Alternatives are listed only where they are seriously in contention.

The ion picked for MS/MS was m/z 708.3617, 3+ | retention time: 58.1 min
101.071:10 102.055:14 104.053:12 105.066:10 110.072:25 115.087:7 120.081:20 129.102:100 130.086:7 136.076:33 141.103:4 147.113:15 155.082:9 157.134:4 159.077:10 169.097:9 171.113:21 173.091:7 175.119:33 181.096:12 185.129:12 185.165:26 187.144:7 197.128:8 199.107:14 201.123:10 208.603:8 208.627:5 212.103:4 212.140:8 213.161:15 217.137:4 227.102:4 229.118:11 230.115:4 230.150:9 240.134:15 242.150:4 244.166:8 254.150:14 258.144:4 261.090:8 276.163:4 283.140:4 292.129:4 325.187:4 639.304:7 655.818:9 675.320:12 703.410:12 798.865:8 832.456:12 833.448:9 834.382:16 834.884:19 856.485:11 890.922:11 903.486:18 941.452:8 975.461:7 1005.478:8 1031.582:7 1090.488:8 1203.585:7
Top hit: LGATLANGDRSEEAVEAYTR [99%]
PTMs: none | Molecular formula: C88H143N27O34 | Source protein: Peroxisomal biogenesis factor 5 like (PEX5L, A0ABI7YIV9) | Measured neutral mass: 2122.063 Da | Residues whose order the peaks leave open: N7-D9, R10-V15, E16-Y18
Explained peaks: 102.055 = immonium E, 136.076 = immonium Y, 171.113 = b2, 175.119 = y1, 212.103 = int. GAT-H2O, 230.115 = int. GAT, 242.150 = b3, 276.163 = y2, 325.187 = b4-H2O, 639.304 = y5, 655.818 = y11²⁺, 798.865 = y14²⁺, 834.382 = y15²⁺, 834.884 = y15²⁺ 13C, 890.922 = y16²⁺, 941.452 = y17²⁺, 1005.478 = y19²⁺
Probably co-isolated: ASTKVEVDMEKAESLQVTR, 3+, precursor 707.70. Ions: 159.077 = b2, 703.410 = y6, 832.456 = y7, 903.486 = y8, 1031.582 = y9

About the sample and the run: The sample was prepared from Felis catus. Conditions of this sample: material: brain tissue; health: healthy. The digestion used trypsin. Acquisition: HCD on Q Exactive HF.